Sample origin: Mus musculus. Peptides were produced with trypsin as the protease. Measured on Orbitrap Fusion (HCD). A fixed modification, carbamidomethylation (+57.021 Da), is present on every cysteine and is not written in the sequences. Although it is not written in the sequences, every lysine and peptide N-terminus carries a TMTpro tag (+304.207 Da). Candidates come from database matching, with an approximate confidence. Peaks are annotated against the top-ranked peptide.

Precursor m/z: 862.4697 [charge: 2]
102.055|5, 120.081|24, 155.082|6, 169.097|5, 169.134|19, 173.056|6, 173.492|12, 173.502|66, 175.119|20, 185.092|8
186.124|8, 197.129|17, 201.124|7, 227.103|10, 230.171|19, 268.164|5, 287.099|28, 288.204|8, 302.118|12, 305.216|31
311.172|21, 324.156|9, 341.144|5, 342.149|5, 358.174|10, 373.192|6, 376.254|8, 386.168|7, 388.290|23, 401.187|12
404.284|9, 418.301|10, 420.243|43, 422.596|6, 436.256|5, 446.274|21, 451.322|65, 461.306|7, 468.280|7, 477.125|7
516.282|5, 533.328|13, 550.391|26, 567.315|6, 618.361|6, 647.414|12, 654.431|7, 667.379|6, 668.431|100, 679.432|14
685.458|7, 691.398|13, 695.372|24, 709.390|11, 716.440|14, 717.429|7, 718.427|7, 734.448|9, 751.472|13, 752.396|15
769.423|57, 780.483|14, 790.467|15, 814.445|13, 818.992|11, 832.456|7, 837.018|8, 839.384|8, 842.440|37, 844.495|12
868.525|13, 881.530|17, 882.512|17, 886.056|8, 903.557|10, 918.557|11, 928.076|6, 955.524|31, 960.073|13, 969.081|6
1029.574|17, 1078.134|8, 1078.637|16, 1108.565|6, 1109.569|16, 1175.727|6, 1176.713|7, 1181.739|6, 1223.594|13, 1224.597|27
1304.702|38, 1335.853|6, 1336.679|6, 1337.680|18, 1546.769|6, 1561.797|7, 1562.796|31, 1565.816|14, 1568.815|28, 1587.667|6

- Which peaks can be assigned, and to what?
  {"175.12": "y1 +R", "446.27": "y4 +LTG", "769.42": "y7 +PPE", "882.51": "y8 +L", "1029.57": "y9 +F", "1304.70": "y11 +FQ", "420.24": "b1 +D", "567.32": "b2 +F", "695.37": "b3 +Q", "842.44": "b4 +F", "955.52": "b5 +L", "752.40": "y7-NH3", "667.38": "a3", "814.45": "a4", "324.16": "int PPE", "102.06": "imm(E)", "120.08": "imm(F)", "305.22": "tag ion"}

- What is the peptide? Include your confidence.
  1) DFQFLPPELTGR | 99%
Probable second peptide in the scan: VETGVLKPGM[Oxidation]VVTFAPVNVTTEVK/4 at m/z 861.76, with y1 451.32, b2 533.33, y2 550.39, y3 679.43, b4 691.40, y4 780.48, b5 790.47, y5 881.53, b7 1335.85